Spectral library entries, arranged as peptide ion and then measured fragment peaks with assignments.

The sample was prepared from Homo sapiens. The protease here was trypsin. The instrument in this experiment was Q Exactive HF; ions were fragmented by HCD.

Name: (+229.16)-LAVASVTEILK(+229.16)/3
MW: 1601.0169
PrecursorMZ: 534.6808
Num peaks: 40
110.072 5
120.081 11
136.076 4
140.070 4
159.113 11
183.113 9
185.092 4
197.129 3
203.103 11 int(TE-CO)
213.087 4 int(TE-H2O)
215.139 5
230.170 50 whole tag
230.176 4
231.098 15 int(TE)
248.181 4
270.145 13
315.259 10 a1
327.213 5
343.254 24 b1
359.249 3 y1-NH3
376.276 98 y1
386.296 5 a2
414.291 50 b2
485.365 8 a3
489.360 100 y2
513.360 63 b3
584.397 68 b4
602.444 29 y3
643.434 8 a5
653.418 54 b5-H2O
671.429 78 b5
731.486 9 y4
742.502 5 a6
752.487 9 b6-H2O
770.498 9 b6
832.534 6 y5
853.534 20 b7-H2O
871.544 6 b7
982.579 4 b8-H2O
1000.588 7 b8
How sure: 99%

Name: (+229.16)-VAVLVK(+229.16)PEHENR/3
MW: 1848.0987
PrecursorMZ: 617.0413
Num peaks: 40
110.072 33 imm H
136.076 4
173.150 7
175.119 12 y1
176.160 6
185.127 5
186.153 7
188.160 8
209.379 5
230.170 100 whole tag
230.177 14
246.165 4
248.181 51
248.187 11
272.135 6 y2-NH3
289.162 12 y2
301.244 10 a1
329.238 10 b1
344.213 5
370.229 5
376.276 28
384.297 5
400.276 14 b2
433.297 4
473.329 50
481.273 7
483.313 5
499.344 13 b3
504.334 6
534.881 7 b6²⁺
555.264 9 y4
584.863 19
609.408 6
612.428 10 b4
647.929 7 b8²⁺
695.393 16
696.396 19
711.497 5 b5
781.359 14 y6
847.997 6
How sure: 99%

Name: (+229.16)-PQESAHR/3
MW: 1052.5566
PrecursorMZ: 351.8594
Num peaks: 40
110.072 71 imm H
112.087 6 imm R-NH3
116.071 5
150.118 100
155.093 5
156.077 7
156.593 17 y2²⁺
158.092 16 y1-NH3
175.119 67 y1
176.160 5
186.153 6
188.160 8
209.103 10 int(AH)
209.161 7
230.170 88 whole tag
248.181 8
252.145 9
273.176 5
273.212 5
277.141 6
278.125 10 int(SAH-H2O)
294.167 6 y2-H2O
295.151 11 y2-NH3
296.135 4 int(SAH)
299.228 15 a1
301.207 11
312.178 29 y2
344.249 71
383.215 24 y3
427.287 19 a2
453.220 4 y4-NH3
455.281 43 b2
470.247 33 y4
539.302 8
556.329 10 a3
567.298 8 b3-NH3
581.279 4 y5-H2O
584.324 11 b3
599.289 9 y5
710.319 5 y6-NH3
How sure: 90%

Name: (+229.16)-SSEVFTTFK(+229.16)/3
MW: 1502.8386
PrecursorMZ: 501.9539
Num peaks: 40
110.072 13
120.081 100 imm F
158.092 4
169.133 5
173.150 4
175.119 11
185.092 6
221.128 8
230.170 49 whole tag
230.176 11
231.113 4
248.181 10
315.258 6
317.202 7 b1
343.253 14
376.240 4 a2
376.275 54 y1
404.234 12 b2
414.293 8
415.294 16
447.312 8
456.338 6
473.331 4
474.333 10
505.282 25 a3
515.266 4 b3-H2O
523.344 34 y2
533.277 92 b3
548.360 14
604.350 15 a4
624.392 15 y3
632.345 40 b4
644.411 4
689.417 5
700.389 5
725.439 5 y4
751.418 6 a5
759.445 19
779.414 9 b5
862.451 4 b6-H2O
How sure: 99%